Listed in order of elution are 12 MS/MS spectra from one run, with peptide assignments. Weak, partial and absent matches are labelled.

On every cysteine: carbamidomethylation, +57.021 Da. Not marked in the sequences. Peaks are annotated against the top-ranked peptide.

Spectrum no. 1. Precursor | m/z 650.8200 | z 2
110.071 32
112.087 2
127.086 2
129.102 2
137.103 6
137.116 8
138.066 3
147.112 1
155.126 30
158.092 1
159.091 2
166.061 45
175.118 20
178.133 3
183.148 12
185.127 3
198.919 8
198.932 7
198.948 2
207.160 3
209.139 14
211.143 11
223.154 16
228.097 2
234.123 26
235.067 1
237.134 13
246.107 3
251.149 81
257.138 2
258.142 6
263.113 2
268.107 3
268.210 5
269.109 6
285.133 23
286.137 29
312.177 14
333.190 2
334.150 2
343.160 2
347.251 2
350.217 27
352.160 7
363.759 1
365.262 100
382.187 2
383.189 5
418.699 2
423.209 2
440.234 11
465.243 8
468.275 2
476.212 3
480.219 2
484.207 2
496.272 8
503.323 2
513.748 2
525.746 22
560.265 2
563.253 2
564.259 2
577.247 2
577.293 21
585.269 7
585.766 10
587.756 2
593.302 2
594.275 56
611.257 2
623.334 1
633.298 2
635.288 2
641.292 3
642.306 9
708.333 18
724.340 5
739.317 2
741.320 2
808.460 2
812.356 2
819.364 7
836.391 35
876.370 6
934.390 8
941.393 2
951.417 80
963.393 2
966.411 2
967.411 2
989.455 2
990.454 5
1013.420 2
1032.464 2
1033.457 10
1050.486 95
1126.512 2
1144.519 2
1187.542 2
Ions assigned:
- 110.071: immonium H
- 112.087: immonium R-NH3
- 158.092: y1-NH3
- 175.118: y1
- 209.139: internal-HV-CO
- 223.154: a2
- 237.134: internal-HV
- 251.149: b2
- 312.177: y2
- 343.160: internal-VDQ
- 350.217: b3
- 352.160: internal-HVD
- 418.699: y6²⁺
- 423.209: y3-NH3
- 440.234: y3
- 465.243: b4
- 476.212: y7²⁺
- 480.219: internal-HVDQ
- 525.746: y8²⁺
- 560.265: y4-NH3
- 577.293: y4
- 585.269: y9-H2O²⁺
- 585.766: y9-NH3²⁺
- 593.302: b5
- 594.275: y9²⁺
- 642.306: prec-NH3²⁺
- 708.333: y5
- 724.340: b6
- 819.364: y6-NH3
- 836.391: y6
- 934.390: y7-NH3
- 951.417: y7
- 989.455: b8
- 1033.457: y8-NH3
- 1050.486: y8
- 1126.512: b9
- 1187.542: y9
Best match: IHVDQMHQHR [confident]

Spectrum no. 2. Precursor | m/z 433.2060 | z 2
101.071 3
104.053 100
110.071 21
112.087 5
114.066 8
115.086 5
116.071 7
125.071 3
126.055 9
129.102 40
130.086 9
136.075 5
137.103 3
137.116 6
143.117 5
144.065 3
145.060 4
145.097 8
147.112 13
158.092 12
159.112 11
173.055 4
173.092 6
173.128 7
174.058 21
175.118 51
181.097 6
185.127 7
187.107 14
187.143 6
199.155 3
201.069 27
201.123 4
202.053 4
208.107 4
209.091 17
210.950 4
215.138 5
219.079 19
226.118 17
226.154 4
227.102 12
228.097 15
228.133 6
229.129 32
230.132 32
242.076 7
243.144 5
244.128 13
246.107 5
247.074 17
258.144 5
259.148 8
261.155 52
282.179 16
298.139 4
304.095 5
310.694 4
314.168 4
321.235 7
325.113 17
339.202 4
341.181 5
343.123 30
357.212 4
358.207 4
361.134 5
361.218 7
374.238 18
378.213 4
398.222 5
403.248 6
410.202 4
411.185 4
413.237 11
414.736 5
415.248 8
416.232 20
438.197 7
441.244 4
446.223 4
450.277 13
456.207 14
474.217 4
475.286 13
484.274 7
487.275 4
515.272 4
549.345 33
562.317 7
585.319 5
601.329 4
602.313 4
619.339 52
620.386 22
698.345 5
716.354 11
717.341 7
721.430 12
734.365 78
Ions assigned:
- 104.053: immonium M
- 129.102: y1-H2O
- 130.086: y1-NH3
- 147.112: y1
- 219.079: a2
- 228.097: internal-GST-H2O
- 243.144: y2-H2O
- 244.128: y2-NH3
- 246.107: internal-GST
- 247.074: b2
- 261.155: y2
- 304.095: b3
- 357.212: y3-NH3
- 361.134: internal-N[Deamidated]GST
- 374.238: y3
- 475.286: y4
- 562.317: y5
- 601.329: y6-H2O
- 602.313: y6-NH3
- 619.339: y6
- 716.354: y7-H2O
- 717.341: y7-NH3
- 734.365: y7
Best match: MN[Deamidated]GSTLNK [confident]

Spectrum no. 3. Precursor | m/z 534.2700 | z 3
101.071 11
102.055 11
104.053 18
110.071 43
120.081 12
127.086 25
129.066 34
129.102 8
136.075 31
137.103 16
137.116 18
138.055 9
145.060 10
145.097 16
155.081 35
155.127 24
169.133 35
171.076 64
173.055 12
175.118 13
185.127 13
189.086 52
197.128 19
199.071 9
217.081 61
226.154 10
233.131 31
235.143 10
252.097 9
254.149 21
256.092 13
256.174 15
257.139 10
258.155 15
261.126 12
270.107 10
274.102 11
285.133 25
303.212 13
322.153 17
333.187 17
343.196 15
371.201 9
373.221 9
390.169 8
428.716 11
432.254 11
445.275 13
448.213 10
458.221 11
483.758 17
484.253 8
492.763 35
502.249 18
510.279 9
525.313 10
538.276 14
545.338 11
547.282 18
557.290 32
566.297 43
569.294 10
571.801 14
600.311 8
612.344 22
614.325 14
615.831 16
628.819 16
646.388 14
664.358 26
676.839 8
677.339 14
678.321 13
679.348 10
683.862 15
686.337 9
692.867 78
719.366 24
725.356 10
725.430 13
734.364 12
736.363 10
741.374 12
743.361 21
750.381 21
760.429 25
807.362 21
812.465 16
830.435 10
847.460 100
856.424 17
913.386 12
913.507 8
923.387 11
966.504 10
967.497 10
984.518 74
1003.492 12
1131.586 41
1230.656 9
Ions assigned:
- 102.055: immonium E
- 110.071: immonium H
- 120.081: immonium F
- 127.086: internal-GP-CO
- 129.102: y1-H2O
- 145.060: internal-DG-CO
- 155.081: internal-GP
- 169.133: internal-PV-CO
- 173.055: internal-DG
- 189.086: a2
- 197.128: internal-PV
- 199.071: b2-H2O
- 217.081: b2
- 254.149: internal-GPV
- 256.092: b3-H2O
- 257.139: internal-FH-CO
- 270.107: internal-DGP
- 274.102: b3
- 285.133: internal-FH
- 303.212: y2
- 432.254: y3
- 458.221: internal-NTLE
- 483.758: y8-H2O²⁺
- 484.253: y8-NH3²⁺
- 492.763: y8²⁺
- 545.338: y4
- 557.290: y9-H2O²⁺
- 566.297: y9²⁺
- 615.831: y10²⁺
- 646.388: y5
- 664.358: y11²⁺
- 683.862: y12-H2O²⁺
- 692.867: y12²⁺
- 741.374: y13-H2O²⁺
- 750.381: y13²⁺
- 760.429: y6
- 830.435: y7-NH3
- 847.460: y7
- 966.504: y8-H2O
- 967.497: y8-NH3
- 984.518: y8
- 1131.586: y9
- 1230.656: y10
Best match: TDGPVFHSNTLERK [confident]

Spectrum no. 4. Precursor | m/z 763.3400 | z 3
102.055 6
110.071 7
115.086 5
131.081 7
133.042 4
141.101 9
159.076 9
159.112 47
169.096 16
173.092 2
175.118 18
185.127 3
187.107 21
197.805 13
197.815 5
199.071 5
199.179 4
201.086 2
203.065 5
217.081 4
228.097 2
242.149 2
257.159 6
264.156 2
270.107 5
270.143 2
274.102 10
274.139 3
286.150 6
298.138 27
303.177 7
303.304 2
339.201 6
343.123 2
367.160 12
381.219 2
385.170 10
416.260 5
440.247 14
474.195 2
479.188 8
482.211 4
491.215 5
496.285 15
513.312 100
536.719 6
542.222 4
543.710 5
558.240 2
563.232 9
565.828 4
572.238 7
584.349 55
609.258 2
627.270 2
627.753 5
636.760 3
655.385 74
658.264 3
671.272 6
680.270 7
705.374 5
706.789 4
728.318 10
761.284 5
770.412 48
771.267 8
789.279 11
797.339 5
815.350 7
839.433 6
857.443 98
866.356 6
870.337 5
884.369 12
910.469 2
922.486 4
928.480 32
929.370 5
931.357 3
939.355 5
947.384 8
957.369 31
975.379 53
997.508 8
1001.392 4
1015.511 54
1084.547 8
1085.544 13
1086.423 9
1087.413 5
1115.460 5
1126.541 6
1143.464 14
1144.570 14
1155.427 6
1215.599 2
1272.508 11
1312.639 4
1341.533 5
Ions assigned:
- 102.055: immonium E
- 110.071: immonium H
- 131.081: internal-SA-CO
- 133.042: immonium C(cam)
- 159.076: internal-SA
- 159.112: a2
- 169.096: b2-H2O
- 173.092: internal-AE-CO
- 175.118: y1
- 187.107: b2
- 199.071: internal-SE-H2O
- 201.086: internal-AE
- 203.065: internal-SD
- 217.081: internal-SE
- 242.149: internal-LQ
- 257.159: y4²⁺
- 274.102: internal-ASD
- 274.139: b3
- 286.150: y2-NH3
- 298.138: internal-PAE
- 303.177: y2
- 339.201: internal-PLQ
- 385.170: b4-H2O
- 416.260: y3
- 479.188: b9-H2O²⁺
- 496.285: y4-NH3
- 513.312: y4
- 536.719: b10²⁺
- 563.232: b11-H2O²⁺
- 572.238: b11²⁺
- 584.349: y5
- 609.258: b6-H2O
- 627.270: b6
- 627.753: b12-H2O²⁺
- 636.760: b12²⁺
- 655.385: y6
- 671.272: b13-H2O²⁺
- 680.270: b13²⁺
- 706.789: b14-H2O²⁺
- 728.318: b7
- 770.412: y7
- 797.339: b8-H2O
- 815.350: b8
- 839.433: y8-H2O
- 857.443: y8
- 910.469: y9-H2O
- 928.480: y9
- 947.384: a9
- 957.369: b9-H2O
- 975.379: b9
- 997.508: y10-H2O
- 1015.511: y10
- 1126.541: y11-H2O
- 1143.464: b11
- 1215.599: y12
- 1272.508: b12
- 1312.639: y13
- 1341.533: b13-H2O
Best match: SVSESHTSCPAESASDAAPLQR with an M+1 precursor [fairly confident]

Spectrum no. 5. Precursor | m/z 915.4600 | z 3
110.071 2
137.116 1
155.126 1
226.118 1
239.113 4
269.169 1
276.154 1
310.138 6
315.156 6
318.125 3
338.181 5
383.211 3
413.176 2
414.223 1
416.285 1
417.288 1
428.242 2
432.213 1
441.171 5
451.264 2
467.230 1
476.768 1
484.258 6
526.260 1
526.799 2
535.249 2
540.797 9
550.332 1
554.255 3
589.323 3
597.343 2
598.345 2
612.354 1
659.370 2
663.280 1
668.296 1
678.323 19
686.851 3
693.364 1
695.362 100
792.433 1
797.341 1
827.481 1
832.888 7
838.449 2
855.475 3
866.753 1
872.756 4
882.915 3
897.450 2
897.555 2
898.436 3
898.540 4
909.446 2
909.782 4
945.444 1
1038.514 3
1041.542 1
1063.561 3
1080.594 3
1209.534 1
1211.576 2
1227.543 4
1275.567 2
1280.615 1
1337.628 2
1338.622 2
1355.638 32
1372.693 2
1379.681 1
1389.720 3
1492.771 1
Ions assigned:
- 226.118: internal-PQ
- 276.154: y2
- 310.138: internal-PPD
- 428.242: b8²⁺
- 476.768: b9²⁺
- 535.249: internal-PQPPD
- 540.797: b10²⁺
- 589.323: b11²⁺
- 612.354: b5
- 663.280: y5
- 678.323: y11²⁺
- 686.851: b13-NH3²⁺
- 693.364: internal-PPVQRD
- 695.362: b13²⁺
- 827.481: a8
- 832.888: y14²⁺
- 838.449: b8-NH3
- 855.475: b8
- 909.446: prec-H2O³⁺
- 909.782: prec-NH3³⁺
- 945.444: y16²⁺
- 1041.542: b19²⁺
- 1063.561: b10-NH3
- 1080.594: b10
- 1337.628: y11-H2O
- 1338.622: y11-NH3
- 1355.638: y11
- 1372.693: b13-NH3
- 1389.720: b13
Best match: RRAVESGVPQPPDPPVQRDEEEEK [fairly confident]

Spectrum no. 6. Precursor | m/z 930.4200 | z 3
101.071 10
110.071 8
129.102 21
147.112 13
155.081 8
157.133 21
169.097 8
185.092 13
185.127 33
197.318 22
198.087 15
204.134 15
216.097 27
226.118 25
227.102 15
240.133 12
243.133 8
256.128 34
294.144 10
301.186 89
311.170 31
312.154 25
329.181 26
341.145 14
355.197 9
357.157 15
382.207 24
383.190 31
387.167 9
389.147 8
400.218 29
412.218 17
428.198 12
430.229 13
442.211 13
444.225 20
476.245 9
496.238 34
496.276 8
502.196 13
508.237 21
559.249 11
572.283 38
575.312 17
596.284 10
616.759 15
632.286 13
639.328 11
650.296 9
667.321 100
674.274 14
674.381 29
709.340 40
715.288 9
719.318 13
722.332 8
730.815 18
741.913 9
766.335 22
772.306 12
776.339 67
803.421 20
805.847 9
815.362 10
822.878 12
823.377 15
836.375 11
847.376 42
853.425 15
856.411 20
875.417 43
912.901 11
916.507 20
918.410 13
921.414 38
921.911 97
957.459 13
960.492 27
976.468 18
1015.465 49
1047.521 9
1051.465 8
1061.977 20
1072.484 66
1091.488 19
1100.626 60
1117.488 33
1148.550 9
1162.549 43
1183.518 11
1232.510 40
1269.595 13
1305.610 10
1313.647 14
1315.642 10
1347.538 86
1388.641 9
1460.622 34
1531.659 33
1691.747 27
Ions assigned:
- 101.071: immonium Q
- 129.102: y1-H2O
- 147.112: y1
- 169.097: b3²⁺
- 198.087: internal-AGS-H2O
- 204.134: y2
- 216.097: internal-AGS
- 226.118: internal-GPA
- 240.133: b2
- 301.186: y3
- 341.145: internal-PEN
- 357.157: internal-PQM
- 412.218: y4-H2O
- 430.229: y4
- 496.238: internal-PPVSD
- 508.237: y11²⁺
- 596.284: b5
- 632.286: y6
- 639.328: a6
- 650.296: b6-NH3
- 667.321: b6
- 719.318: y7
- 776.339: y8
- 805.847: y17-NH3²⁺
- 847.376: y9
- 918.410: y10
- 960.492: b9
- 1015.465: y11
- 1047.521: b10
- 1061.977: y22²⁺
- 1072.484: y12
- 1162.549: b11
- 1183.518: y13-NH3
- 1388.641: b13
Best match: [Gln->pyro-Glu]-QKPQMAPPVSDPENSQGPAAGSSDEPGK [confident]

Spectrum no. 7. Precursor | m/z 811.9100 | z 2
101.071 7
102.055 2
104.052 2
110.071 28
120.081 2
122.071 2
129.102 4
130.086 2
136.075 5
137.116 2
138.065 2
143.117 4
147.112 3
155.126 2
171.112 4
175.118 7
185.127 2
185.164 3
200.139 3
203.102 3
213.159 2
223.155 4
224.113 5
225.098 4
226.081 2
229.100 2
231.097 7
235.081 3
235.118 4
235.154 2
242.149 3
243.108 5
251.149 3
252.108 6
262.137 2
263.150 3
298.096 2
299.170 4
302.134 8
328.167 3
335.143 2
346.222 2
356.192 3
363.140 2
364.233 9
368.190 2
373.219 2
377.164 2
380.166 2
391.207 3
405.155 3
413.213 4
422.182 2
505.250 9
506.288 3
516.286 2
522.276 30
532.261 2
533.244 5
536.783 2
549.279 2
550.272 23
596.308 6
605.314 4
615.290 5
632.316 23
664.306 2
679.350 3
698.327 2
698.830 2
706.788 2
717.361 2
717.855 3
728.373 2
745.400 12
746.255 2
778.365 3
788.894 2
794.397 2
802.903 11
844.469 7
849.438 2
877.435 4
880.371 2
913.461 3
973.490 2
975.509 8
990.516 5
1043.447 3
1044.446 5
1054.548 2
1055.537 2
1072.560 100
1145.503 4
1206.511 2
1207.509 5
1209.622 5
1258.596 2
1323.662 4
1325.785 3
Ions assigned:
- 101.071: immonium Q
- 104.052: immonium M
- 110.071: immonium H
- 143.117: a2
- 171.112: b2
- 175.118: y1
- 185.164: internal-VL-CO
- 213.159: internal-VL
- 224.113: internal-NH-CO
- 229.100: internal-PM
- 235.118: internal-HP
- 242.149: internal-LQ
- 243.108: internal-QN
- 252.108: internal-NH
- 299.170: b3
- 328.167: internal-PMV
- 356.192: internal-LQN
- 380.166: internal-QNH
- 405.155: y3-NH3
- 413.213: b4
- 422.182: y3
- 522.276: a5
- 532.261: b5-H2O
- 533.244: b5-NH3
- 536.783: y9²⁺
- 550.272: b5
- 596.308: y10-H2O²⁺
- 605.314: y10²⁺
- 615.290: y5-NH3
- 632.316: y5
- 717.361: y12-H2O²⁺
- 717.855: y12-NH3²⁺
- 728.373: y6-NH3
- 745.400: y6
- 778.365: b7
- 802.903: prec-NH3²⁺
- 844.469: y7
- 849.438: a8
- 877.435: b8
- 973.490: b9-NH3
- 975.509: y8
- 990.516: b9
- 1054.548: y9-H2O
- 1055.537: y9-NH3
- 1072.560: y9
- 1209.622: y10
- 1323.662: y11
Best match: GLQNHPMVLPICSR with an M+1 precursor [fairly confident]

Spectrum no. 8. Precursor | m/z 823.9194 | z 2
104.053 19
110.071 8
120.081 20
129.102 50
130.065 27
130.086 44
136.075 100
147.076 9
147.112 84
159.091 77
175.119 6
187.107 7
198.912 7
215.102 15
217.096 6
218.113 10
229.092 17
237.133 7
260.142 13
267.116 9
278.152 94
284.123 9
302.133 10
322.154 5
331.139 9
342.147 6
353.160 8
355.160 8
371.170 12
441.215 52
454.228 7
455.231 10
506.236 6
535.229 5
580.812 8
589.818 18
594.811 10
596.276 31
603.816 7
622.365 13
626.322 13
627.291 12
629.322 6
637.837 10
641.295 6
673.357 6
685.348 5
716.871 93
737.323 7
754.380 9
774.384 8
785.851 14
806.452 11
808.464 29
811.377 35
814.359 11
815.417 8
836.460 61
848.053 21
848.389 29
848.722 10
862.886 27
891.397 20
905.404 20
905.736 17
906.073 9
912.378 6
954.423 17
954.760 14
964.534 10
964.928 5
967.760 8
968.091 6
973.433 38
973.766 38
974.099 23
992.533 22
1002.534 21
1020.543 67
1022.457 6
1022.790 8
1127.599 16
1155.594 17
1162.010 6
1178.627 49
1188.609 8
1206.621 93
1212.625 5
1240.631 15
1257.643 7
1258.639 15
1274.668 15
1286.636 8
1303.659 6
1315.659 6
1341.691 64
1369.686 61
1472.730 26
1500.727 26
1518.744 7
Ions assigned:
- 104.053: immonium M
- 129.102: y1-H2O
- 130.086: y1-NH3
- 136.075: immonium Y
- 147.112: y1
- 159.091: immonium W
- 187.107: a2
- 215.102: b2
- 260.142: y2-H2O
- 278.152: y2
- 284.123: b3-H2O
- 302.133: b3
- 353.160: internal-PSW-H2O
- 355.160: b4-H2O
- 371.170: internal-PSW
- 441.215: y3
- 594.811: b11-H2O²⁺
- 603.816: b11²⁺
- 626.322: b6
- 627.291: y4
- 629.322: y10-NH3²⁺
- 637.837: y10²⁺
- 673.357: y11²⁺
- 685.348: b12²⁺
- 716.871: y12²⁺
- 774.384: y13²⁺
- 808.464: a8
- 811.377: y6
- 836.460: b8
- 1002.534: b10-H2O
- 1020.543: b10
- 1178.627: a11
- 1188.609: b11-H2O
- 1206.621: b11
- 1257.643: y10-NH3
- 1274.668: y10
- 1341.691: a12
- 1369.686: b12
- 1472.730: a13
- 1500.727: b13
Best match: VDSAPRPIPSWYMK [confident]

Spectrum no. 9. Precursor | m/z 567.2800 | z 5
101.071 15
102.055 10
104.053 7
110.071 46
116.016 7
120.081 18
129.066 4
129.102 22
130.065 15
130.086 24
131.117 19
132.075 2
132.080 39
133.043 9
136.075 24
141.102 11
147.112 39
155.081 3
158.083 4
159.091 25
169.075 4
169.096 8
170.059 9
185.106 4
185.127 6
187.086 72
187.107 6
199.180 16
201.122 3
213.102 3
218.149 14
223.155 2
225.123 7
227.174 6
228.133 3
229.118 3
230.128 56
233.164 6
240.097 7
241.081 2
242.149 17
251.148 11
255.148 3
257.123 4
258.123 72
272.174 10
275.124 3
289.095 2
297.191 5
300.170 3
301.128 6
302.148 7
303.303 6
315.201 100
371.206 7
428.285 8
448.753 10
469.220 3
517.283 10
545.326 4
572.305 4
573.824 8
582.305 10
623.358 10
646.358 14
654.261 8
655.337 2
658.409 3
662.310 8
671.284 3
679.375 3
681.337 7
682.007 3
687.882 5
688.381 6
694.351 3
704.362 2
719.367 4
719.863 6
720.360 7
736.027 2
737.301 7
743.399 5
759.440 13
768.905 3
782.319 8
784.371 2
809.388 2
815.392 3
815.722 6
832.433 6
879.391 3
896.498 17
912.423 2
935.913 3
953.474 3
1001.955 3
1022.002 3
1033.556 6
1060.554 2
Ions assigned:
- 101.071: immonium Q
- 102.055: immonium E
- 104.053: immonium M
- 110.071: immonium H
- 129.102: y1-H2O
- 130.086: y1-NH3
- 133.043: immonium C(cam)
- 136.075: immonium Y
- 141.102: internal-PA-CO
- 147.112: y1
- 159.091: immonium W
- 169.096: internal-PA
- 201.122: y2-NH3
- 218.149: y2
- 223.155: internal-LH-CO
- 229.118: internal-EV
- 230.128: a2
- 242.149: internal-LQ
- 251.148: internal-LH
- 257.123: internal-QQ
- 258.123: b2
- 272.174: internal-WL-CO
- 275.124: internal-HH
- 289.095: internal-QC
- 297.191: y3-H2O
- 300.170: internal-WL
- 301.128: internal-YH
- 315.201: y3
- 371.206: b3
- 428.285: y4
- 448.753: y8²⁺
- 469.220: internal-HISM
- 517.283: y9²⁺
- 573.824: y10²⁺
- 623.358: y11²⁺
- 646.358: y6
- 681.337: y17³⁺
- 687.882: y12²⁺
- 688.381: y12²⁺ iso1
- 743.399: y13-NH3²⁺
- 759.440: y7
- 896.498: y8
- 1033.556: y9
Best match: AWLQQYHNQCQEVLHHISMIPAK with an M+1 precursor [doubtful]; alternatively AWLQQYHN[Deamidated]QCQEVLHHISMIPAK [doubtful]; alternatively AWLQQYHNQCQ[Deamidated]EVLHHISMIPAK [doubtful]; alternatively AWLQQYHNQ[Deamidated]CQEVLHHISMIPAK [doubtful]

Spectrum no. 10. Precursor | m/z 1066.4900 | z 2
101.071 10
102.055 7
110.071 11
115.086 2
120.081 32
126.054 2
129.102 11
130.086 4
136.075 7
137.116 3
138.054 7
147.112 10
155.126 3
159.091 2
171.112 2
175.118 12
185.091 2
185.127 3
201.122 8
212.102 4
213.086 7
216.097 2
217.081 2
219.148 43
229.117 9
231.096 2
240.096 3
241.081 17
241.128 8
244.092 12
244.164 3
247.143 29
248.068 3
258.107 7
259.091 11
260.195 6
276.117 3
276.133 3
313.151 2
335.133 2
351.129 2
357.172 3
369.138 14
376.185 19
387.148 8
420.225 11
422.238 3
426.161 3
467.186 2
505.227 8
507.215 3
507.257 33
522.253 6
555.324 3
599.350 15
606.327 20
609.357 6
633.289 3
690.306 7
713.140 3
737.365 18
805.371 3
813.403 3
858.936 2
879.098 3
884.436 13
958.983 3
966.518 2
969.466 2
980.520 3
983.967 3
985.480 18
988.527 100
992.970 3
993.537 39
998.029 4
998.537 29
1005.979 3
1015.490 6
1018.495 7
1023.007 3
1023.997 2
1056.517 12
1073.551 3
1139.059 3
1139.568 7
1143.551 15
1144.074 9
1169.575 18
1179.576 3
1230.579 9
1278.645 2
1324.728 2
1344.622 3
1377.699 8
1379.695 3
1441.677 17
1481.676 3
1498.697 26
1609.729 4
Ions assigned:
- 101.071: immonium Q
- 102.055: immonium E
- 120.081: immonium F
- 129.102: y1-H2O
- 130.086: y1-NH3
- 147.112: y1
- 201.122: internal-VE-CO
- 212.102: internal-PN
- 219.148: a2
- 229.117: internal-VE
- 231.096: internal-EE-CO
- 240.096: internal-EQ-H2O
- 241.081: internal-EE-H2O
- 247.143: b2
- 248.068: internal-SC
- 258.107: internal-EQ
- 259.091: internal-EE
- 260.195: y2
- 369.138: internal-EEQ-H2O
- 376.185: b3
- 387.148: internal-EEQ
- 420.225: y3
- 505.227: b4
- 507.257: y4
- 606.327: y5
- 633.289: b5
- 690.306: b6
- 737.365: y6
- 805.371: y15-NH3²⁺
- 884.436: y7
- 985.480: y8
- 1056.517: y9
- 1143.551: y10
- 1230.579: y11
- 1344.622: y12
- 1441.677: y13
- 1481.676: y14-NH3
- 1498.697: y14
- 1609.729: y15-NH3
Best match: FVEEQGPNSSATFMVSCLK with an M+1 precursor [fairly confident]

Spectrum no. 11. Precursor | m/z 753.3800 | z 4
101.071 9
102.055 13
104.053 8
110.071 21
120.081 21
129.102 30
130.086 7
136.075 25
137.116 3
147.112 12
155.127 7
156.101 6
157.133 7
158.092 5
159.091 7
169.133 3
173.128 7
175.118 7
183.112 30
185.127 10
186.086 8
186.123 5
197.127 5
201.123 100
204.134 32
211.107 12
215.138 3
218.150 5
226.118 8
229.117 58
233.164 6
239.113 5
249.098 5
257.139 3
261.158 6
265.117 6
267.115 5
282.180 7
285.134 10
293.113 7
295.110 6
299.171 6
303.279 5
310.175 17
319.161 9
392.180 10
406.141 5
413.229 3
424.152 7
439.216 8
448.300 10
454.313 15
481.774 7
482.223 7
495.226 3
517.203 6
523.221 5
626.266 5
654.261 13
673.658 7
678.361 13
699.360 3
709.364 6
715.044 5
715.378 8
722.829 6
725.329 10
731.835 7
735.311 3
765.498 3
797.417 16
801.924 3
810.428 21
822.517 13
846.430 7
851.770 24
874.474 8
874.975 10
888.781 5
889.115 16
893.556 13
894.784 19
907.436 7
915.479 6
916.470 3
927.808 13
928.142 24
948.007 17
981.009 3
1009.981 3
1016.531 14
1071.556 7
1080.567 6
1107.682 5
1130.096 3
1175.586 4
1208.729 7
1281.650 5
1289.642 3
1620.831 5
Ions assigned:
- 101.071: immonium Q
- 102.055: a1
- 104.053: immonium M
- 110.071: immonium H
- 120.081: immonium F
- 129.102: y1-H2O
- 130.086: y1-NH3
- 136.075: immonium Y
- 147.112: y1
- 169.133: internal-PV-CO
- 186.123: y2-H2O
- 197.127: internal-PV
- 201.123: a2
- 204.134: y2
- 211.107: b2-H2O
- 226.118: internal-PQ
- 229.117: b2
- 233.164: internal-IF-CO
- 257.139: internal-HF-CO
- 261.158: internal-IF
- 265.117: internal-EY-CO
- 267.115: internal-YM-CO
- 285.134: internal-HF
- 293.113: internal-EY
- 295.110: internal-YM
- 310.175: b3-H2O
- 319.161: y3
- 392.180: internal-VEY
- 406.141: internal-EYM-H2O
- 413.229: internal-HFK
- 424.152: internal-EYM
- 439.216: b4-H2O
- 481.774: y8²⁺
- 482.223: y4
- 523.221: internal-VEYM
- 797.417: y20³⁺
- 810.428: y14²⁺
- 851.770: y21³⁺
- 874.474: y15²⁺
- 874.975: y15²⁺ iso1
- 894.784: y22³⁺
- 927.808: y23³⁺
- 928.142: y23³⁺ iso1
- 948.007: y16²⁺
- 1016.531: y17²⁺
- 1071.556: y18-H2O²⁺
- 1080.567: y18²⁺
- 1130.096: y19²⁺
- 1281.650: y11
Best match: EVVEYMVQHFKPQIFGDRKPVYDGK with an M+1 precursor [leaning]; alternatively EVVEYMVQ[Deamidated]HFKPQIFGDRKPVYDGK [doubtful]
Deamidation and a 13C precursor both add about 1 Da.

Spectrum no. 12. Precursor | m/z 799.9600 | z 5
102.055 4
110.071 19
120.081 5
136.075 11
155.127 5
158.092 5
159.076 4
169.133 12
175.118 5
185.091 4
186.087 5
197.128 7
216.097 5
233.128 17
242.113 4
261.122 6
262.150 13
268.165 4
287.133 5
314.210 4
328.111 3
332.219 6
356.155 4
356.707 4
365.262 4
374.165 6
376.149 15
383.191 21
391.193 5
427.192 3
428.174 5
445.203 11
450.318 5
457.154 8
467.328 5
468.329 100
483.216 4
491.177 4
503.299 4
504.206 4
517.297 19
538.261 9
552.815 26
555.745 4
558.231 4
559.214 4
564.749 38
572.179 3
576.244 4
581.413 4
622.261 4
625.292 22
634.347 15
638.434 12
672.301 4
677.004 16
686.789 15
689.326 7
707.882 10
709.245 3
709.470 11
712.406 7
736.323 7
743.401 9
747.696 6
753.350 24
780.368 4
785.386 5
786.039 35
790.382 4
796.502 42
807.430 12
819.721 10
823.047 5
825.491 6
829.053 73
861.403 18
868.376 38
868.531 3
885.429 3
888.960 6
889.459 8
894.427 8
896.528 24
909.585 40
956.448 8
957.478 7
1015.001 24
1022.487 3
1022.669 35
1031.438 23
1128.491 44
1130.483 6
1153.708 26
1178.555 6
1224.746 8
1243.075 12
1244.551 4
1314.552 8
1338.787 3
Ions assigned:
- 102.055: immonium E
- 110.071: immonium H
- 120.081: immonium F
- 136.075: immonium Y
- 158.092: y1-NH3
- 169.133: internal-PV-CO
- 175.118: y1
- 197.128: internal-PV
- 216.097: internal-QS
- 261.122: y4-NH3²⁺
- 262.150: y2
- 268.165: internal-PVA
- 328.111: internal-DPD
- 356.707: b7²⁺
- 374.165: y3-NH3
- 376.149: internal-DPY
- 383.191: internal-PVAD
- 391.193: y3
- 457.154: internal-PDDE
- 491.177: internal-DPYD
- 504.206: internal-PYDQ
- 517.297: b10²⁺
- 538.261: y4
- 552.815: b11²⁺
- 555.745: y9-H2O²⁺
- 564.749: y9²⁺
- 622.261: y10²⁺
- 625.292: y5
- 634.347: b12²⁺
- 677.004: b18³⁺
- 707.882: b13²⁺
- 712.406: b7
- 736.323: y6-NH3
- 743.401: b14²⁺
- 747.696: b20³⁺
- 753.350: y6
- 786.039: b21³⁺
- 807.430: b15²⁺
- 825.491: b8
- 829.053: b22³⁺
- 861.403: b23³⁺
- 868.376: y7
- 868.531: a9
- 888.960: b16²⁺
- 889.459: b16²⁺ iso1
- 894.427: b24³⁺
- 896.528: b9
- 956.448: b26³⁺
- 1015.001: b18²⁺
- 1031.438: y8
- 1128.491: y9
- 1178.555: b21²⁺
- 1243.075: b22²⁺
- 1314.552: y11
Best match: RITAAQALAHAYFAQYHDPDDEPVADPYDQSFESR with an M+1 precursor [fairly confident]

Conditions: The sample was sourced from Homo sapiens. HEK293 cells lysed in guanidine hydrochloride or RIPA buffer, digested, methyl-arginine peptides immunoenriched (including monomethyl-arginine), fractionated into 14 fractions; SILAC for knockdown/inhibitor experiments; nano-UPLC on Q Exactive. Proteins were digested with trypsin. Fragment ions were generated by HCD.